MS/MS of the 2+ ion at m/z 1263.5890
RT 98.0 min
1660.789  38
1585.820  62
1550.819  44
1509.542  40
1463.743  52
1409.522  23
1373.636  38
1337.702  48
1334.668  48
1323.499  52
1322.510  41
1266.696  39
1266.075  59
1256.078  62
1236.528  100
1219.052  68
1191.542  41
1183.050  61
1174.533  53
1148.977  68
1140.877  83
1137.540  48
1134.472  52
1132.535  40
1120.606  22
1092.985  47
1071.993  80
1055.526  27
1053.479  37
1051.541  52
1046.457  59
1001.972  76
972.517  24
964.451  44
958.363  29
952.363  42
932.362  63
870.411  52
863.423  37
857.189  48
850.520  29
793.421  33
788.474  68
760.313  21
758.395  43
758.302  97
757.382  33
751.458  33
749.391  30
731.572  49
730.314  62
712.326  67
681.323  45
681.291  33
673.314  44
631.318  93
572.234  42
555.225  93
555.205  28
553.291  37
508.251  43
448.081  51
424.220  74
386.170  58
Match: [Acetyl]-TGNAGEWC[Propionamide]LM[Oxidation]ESDPGVFTELIK
Reliability: 0.60
Precursor neutral mass: 2525.163 Da
Peaks accounted for:
m/z 386.170: b4
m/z 555.205: b6-NH3
m/z 572.234: b6
m/z 932.362: b8
m/z 1183.050: y21-H2O 2+

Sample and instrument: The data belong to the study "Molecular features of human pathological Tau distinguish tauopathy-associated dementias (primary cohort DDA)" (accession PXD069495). This one is from Homo sapiens. Enzyme: trypsin. Analysis was carried out on timsTOF Pro.